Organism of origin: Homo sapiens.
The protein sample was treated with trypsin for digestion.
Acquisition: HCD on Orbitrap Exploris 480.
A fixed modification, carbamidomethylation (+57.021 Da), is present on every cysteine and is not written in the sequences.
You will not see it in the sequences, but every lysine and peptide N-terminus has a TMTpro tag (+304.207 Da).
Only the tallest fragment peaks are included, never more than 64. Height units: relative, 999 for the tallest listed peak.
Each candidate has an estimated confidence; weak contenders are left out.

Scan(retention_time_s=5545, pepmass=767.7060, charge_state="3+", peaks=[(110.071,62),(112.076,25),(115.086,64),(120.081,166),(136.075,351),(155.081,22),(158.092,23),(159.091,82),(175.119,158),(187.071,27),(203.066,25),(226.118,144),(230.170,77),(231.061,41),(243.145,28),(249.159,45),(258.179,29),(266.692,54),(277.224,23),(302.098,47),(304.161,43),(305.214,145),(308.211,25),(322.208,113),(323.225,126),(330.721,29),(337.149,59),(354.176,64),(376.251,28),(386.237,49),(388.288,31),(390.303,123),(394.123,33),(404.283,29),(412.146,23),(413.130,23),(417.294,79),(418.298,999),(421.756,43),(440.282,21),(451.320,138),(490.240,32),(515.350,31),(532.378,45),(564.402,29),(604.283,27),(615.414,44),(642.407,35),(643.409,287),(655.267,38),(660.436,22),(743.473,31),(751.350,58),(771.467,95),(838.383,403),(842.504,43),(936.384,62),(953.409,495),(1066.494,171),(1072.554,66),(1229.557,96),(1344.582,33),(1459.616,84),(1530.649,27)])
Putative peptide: LPQQAN(deam)DYLN(deam)SFNWER (99%)
PTMs: deamidation on N6 and deamidation on N10
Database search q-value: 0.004
Observed mass: 2300.096 Da
Order not fixed by the main ion series: none
Peak labels:
m/z 175.119: y1
m/z 304.161: y2
m/z 490.240: y3
m/z 604.283: y4
m/z 751.350: y5
m/z 838.383: y6
m/z 953.409: y7
m/z 1066.494: y8
m/z 1229.557: y9
m/z 1344.582: y10
m/z 1459.616: y11
m/z 1530.649: y12
m/z 418.298: b1
m/z 515.350: b2
m/z 643.409: b3
m/z 771.467: b4
m/z 842.504: b5
m/z 1072.554: b7
m/z 158.092: y1-NH3
m/z 936.384: y7-NH3
m/z 390.303: a1
m/z 615.414: a3
m/z 743.473: a4
m/z 187.071: AN(deam) internal
m/z 203.066: N(deam)S internal
m/z 226.118: PQ internal
m/z 231.061: N(deam)D internal
m/z 302.098: AN(deam)D internal
m/z 354.176: PQQ internal
m/z 394.123: N(deam)DY internal
m/z 655.267: PQQAN(deam)D internal
m/z 120.081: imm F
m/z 136.075: imm Y
m/z 159.091: imm W
m/z 305.214: intact tag